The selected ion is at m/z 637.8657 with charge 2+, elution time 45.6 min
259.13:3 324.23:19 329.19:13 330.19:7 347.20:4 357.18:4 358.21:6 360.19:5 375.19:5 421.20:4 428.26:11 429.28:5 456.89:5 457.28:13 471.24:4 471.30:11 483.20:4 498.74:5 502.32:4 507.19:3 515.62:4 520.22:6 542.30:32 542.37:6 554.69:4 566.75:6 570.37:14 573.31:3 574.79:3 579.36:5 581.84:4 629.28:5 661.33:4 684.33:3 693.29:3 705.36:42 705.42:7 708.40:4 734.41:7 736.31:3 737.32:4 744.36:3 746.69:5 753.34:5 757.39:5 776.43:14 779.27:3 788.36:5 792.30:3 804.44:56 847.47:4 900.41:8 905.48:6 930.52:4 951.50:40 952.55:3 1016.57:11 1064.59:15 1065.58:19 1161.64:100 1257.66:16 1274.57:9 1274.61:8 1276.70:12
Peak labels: [(1161.64, "y10"), (804.44, "y7"), (705.36, "y6"), (951.50, "y8"), (542.30, "y5"), (324.23, "b3"), (1064.59, "y9"), (570.37, "b5"), (457.28, "internal PIFV"), (329.19, "y3"), (428.26, "y4"), (471.30, "b4"), (542.37, "a5"), (358.21, "internal PIF"), (847.47, "b7")]
What it could be: {"LPIFVYNVPGR": "99%"}
Molecular formula: C62H95N15O14
Monoisotopic mass: 1273.7183 Da
Error: -1.1 ppm
Intensity explained: 58%
Bonds covered: 8 of 10
Taxon: Caulobacter vibrioides
Cleavage: one end was not made by the enzyme

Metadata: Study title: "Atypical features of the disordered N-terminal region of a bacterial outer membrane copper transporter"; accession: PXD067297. The material is from Caulobacter vibrioides NA1000. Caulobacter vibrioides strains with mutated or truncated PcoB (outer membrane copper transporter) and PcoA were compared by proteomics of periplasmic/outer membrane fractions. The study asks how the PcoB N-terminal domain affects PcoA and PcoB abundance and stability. Conditions of this sample: strain: NA1000; medium: PYE. The protease here was trypsin. The spectra were recorded on timsTOF Pro.